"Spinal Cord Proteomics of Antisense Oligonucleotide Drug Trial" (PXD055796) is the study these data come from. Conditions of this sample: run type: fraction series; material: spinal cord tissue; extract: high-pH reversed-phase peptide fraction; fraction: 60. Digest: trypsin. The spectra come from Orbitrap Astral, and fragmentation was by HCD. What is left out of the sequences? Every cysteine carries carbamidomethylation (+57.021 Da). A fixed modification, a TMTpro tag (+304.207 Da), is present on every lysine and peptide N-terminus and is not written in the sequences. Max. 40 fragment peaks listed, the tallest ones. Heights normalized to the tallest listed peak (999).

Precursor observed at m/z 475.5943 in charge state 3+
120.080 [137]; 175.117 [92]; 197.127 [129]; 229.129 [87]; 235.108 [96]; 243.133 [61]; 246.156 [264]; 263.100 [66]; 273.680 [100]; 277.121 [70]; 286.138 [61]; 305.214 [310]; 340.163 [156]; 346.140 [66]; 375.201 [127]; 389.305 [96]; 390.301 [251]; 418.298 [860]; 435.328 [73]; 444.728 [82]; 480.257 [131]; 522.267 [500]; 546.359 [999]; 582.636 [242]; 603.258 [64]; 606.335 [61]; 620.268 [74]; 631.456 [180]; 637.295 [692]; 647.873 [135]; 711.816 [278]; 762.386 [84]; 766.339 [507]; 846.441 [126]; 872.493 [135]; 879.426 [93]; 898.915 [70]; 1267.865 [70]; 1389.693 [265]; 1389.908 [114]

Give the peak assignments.
175.12 -> y1+ +R, 246.16 -> y2+ +A, 375.20 -> y3+ +E, 522.27 -> y4+ +F, 637.30 -> y5+ +D, 766.34 -> y6+ +E, 879.43 -> y7+ +I, 418.30 -> b1+ +L, 546.36 -> b2+ +Q, 229.13 -> y2-NH3+, 620.27 -> y5-NH3+, 390.30 -> a1+, 631.46 -> a3+, 243.13 -> int IE, 277.12 -> int FE, 120.08 -> immonium F, 305.21 -> cleaved tag

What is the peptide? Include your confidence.
LQIEDFEAR 99%

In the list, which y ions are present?
y1, y2, y3, y4, y5, y6 and y7.

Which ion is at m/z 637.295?
m/z 637.295 represents y5+, namely the last 5 residues (DFEAR), charge 1+.

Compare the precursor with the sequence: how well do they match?
The deviation from the calculated m/z of 475.5950 is -1.5 ppm.

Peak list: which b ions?
b1 and b2.